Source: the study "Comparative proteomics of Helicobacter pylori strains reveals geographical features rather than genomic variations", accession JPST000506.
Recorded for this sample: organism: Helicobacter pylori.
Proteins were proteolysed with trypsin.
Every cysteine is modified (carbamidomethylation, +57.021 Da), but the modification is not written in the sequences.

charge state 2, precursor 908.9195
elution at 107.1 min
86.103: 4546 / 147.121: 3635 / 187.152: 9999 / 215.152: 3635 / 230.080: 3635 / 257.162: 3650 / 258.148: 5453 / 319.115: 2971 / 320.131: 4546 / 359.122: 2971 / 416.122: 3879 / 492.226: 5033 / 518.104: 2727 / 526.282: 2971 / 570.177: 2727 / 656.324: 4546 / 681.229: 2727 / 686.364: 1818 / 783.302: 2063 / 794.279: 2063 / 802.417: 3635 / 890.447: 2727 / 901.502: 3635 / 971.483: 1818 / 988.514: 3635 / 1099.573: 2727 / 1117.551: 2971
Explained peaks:
  258.148 y2-NH3
  257.162 y2-H2O
  230.080 b2
  802.417 y6
  901.502 y7
  988.514 y8
  359.122 b3
  526.282 y4
  1117.551 y9
  570.177 b5-NH3
  1099.573 y9-H2O
  971.483 y8-NH3
Peptide call: NDENNLESVYINHQK
Match confidence: 0.99
Mods: none
Elemental formula: C76H117N23O29
Calculated mass: 1815.8388 Da
Error: -7.9 ppm
Intensity explained: 41%
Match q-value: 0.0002
Source protein: Phenylalanine--tRNA ligase beta subunit (pheT, P56145)